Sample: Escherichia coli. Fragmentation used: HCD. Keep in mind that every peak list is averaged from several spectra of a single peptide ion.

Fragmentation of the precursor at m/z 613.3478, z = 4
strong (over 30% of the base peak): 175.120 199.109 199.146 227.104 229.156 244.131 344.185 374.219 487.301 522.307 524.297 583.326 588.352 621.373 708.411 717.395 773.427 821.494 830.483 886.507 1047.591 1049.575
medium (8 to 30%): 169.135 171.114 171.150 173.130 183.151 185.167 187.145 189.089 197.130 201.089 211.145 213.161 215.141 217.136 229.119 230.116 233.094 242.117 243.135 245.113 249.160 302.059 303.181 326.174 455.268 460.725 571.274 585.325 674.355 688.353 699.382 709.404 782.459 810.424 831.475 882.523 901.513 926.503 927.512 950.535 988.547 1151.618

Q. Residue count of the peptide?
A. Length: 22 residues.

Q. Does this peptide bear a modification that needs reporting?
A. Negative.

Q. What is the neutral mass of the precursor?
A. 2449.362 Da, the result of (m/z minus 1.00728) times 4.

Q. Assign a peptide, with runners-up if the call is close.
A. KFPAETVLYLGALPELSVSFLR
ID confidence: 99%

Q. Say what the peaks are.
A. y1 175.120, y4 522.307, y9++ 524.297, y5 621.373, b6 674.355, y6 708.411, y6 M+1 709.404, b7 773.427, y7 821.494, y15-H2O++ 830.483, b8 886.507, y8 950.535, y9 1047.591, b9 1049.575